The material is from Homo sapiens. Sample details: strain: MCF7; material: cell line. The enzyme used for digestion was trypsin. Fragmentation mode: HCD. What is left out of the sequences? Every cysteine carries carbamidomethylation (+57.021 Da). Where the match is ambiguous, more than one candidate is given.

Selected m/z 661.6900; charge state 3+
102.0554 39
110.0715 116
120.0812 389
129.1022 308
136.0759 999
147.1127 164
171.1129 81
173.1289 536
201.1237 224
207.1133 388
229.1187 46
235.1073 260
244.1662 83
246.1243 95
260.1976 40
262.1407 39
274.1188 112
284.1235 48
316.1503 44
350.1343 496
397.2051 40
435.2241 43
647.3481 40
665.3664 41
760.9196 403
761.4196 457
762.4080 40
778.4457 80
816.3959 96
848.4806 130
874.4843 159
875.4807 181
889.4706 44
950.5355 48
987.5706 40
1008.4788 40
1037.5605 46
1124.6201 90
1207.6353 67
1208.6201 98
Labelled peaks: 147.1127: y1 +K; 262.1407: y2 +D; 874.4843: y7; 987.5706: y8 +I; 1124.6201: y9 +H; 760.9196: y13++; 235.1073: b2 +YA; 350.1343: b3 +D; 129.1022: y1-H2O; 207.1133: a2; 201.1237: int. DL-CO; 229.1187: int. DL; 284.1235: int. PGE; 397.2051: int. ADLP; 647.3481: int. PGELHI; 102.0554: E immonium; 110.0715: H immonium; 136.0759: Y immonium; 761.4196: y13++ 13C
Putative IDs:
#1 YADLPGELHIIELEKDK - 99%
Modifications: none
Error: +6.1 ppm
Share of listed intensity explained: 65%
Backbone bonds with an ion: 8 of 16
Species: Homo sapiens